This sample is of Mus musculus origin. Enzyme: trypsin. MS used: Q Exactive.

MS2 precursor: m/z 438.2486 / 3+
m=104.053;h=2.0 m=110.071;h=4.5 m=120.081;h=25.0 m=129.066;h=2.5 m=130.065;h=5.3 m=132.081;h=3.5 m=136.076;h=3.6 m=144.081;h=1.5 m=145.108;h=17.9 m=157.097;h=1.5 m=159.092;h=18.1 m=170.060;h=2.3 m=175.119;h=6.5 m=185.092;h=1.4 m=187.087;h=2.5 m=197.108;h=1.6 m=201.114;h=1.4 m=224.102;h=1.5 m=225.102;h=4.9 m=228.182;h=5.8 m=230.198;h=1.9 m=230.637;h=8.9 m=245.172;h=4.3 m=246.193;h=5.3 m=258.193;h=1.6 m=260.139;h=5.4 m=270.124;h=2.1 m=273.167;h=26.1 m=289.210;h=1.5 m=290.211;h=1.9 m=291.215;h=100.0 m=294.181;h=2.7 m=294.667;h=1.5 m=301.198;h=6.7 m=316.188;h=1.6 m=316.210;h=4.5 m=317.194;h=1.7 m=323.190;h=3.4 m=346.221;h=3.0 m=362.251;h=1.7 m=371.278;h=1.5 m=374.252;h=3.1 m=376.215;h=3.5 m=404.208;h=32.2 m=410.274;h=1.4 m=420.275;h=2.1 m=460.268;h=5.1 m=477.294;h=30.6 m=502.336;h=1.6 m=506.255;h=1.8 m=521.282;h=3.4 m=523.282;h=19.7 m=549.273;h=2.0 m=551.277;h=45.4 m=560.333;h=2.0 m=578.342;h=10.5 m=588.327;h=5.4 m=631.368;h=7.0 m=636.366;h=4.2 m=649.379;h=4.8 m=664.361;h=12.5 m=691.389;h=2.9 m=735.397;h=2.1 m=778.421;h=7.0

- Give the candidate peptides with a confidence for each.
  1) [iTRAQ4plex]-QMFLATWK[iTRAQ4plex] 99%

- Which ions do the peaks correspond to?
  291.215 = y1, 551.277 = b3, 404.208 = b2, 477.294 = y2, 273.167 = b1, 120.081 = Imm-F, 523.282 = a3, 159.092 = Imm-W, 145.108 = whole tag, 664.361 = b4, 578.342 = y3, 230.637 = y2-NH3^2, 631.368 = y4-H2O, 460.268 = y2-NH3, 649.379 = y4, 245.172 = a1, 636.366 = a4, 376.215 = a2, 735.397 = b5, 560.333 = y3-H2O, 104.053 = Imm-M, 316.188 = y4-H2O^2

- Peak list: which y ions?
  y1, y2, y3 and y4.

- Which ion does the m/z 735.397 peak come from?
  For m/z 735.397, the assignment is b5: the first 5 residues (QMFLA), charge 1+.

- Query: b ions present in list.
  b1, b2, b3, b4 and b5.